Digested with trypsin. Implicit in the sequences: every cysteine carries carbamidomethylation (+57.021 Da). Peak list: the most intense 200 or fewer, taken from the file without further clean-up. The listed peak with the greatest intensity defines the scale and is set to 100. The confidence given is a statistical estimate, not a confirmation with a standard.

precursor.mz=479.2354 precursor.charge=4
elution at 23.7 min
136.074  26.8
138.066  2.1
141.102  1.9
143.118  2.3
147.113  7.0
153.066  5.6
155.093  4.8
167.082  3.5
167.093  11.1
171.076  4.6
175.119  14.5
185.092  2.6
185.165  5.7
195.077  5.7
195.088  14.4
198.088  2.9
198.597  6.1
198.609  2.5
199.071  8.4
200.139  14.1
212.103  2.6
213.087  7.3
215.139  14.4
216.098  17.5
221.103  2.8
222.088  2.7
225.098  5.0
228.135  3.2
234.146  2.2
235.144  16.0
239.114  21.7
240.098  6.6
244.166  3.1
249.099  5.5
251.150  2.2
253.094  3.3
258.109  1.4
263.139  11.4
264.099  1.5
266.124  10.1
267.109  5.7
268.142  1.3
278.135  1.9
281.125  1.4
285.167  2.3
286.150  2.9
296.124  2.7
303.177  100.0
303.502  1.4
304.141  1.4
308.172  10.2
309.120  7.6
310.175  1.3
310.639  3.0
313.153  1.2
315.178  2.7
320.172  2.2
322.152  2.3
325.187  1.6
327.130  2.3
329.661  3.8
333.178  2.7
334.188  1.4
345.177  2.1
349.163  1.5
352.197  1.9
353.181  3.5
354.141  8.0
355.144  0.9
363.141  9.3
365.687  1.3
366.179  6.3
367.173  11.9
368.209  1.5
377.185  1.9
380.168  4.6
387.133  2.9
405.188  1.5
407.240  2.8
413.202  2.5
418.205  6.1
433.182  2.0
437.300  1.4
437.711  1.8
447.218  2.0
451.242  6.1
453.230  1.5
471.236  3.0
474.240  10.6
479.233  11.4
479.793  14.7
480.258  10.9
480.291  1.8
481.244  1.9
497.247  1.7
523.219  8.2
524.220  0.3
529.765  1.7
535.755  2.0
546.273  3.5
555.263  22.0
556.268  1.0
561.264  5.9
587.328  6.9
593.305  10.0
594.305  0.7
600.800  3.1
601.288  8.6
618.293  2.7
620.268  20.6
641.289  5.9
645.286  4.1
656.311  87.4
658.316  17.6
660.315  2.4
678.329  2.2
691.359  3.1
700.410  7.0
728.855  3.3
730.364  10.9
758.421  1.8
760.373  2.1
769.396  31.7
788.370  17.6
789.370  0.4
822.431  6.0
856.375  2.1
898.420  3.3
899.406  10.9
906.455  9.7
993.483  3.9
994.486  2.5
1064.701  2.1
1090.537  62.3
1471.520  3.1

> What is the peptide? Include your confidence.
[+42.0106]-STNITHQPSHITHDQR (0.99)

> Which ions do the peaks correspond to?
175.119: y1
303.177: y2
418.205: y3
555.263: y4
278.135: y4++
656.311: y5
769.396: y6
906.455: y7
993.483: y8
497.247: y8++
1090.537: y9
678.329: y11++
728.855: y12++
285.167: y2-H2O
286.150: y2-NH3
600.800: y10-H2O++
601.288: y10-NH3++
213.087: b2-H2O
327.130: b3-H2O
479.233: prec++++
167.082: int. PS-H2O
185.092: int. PS
198.088: int. TN-H2O
200.139: int. NI-CO
215.139: int. IT
216.098: int. TN
221.103: int. TH-H2O
225.098: int. SH
228.135: int. NI
239.114: int. TH
251.150: int. HI
253.094: int. HD
266.124: int. HQ
304.141: int. PSH-H2O
313.153: int. QPS
322.152: int. PSH
334.188: int. ITH-H2O
349.163: int. THQ-H2O
352.197: int. ITH
354.141: int. THD
367.173: int. THQ
480.258: int. ITHQ
355.144: int. THD 13C
556.268: y4 13C
994.486: y8 13C

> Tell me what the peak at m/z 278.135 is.
Identity of m/z 278.135: y4++ - the last 4 residues (HDQR), charge 2+.

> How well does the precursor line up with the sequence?
Error -0.8 ppm vs. calculated m/z 479.2358.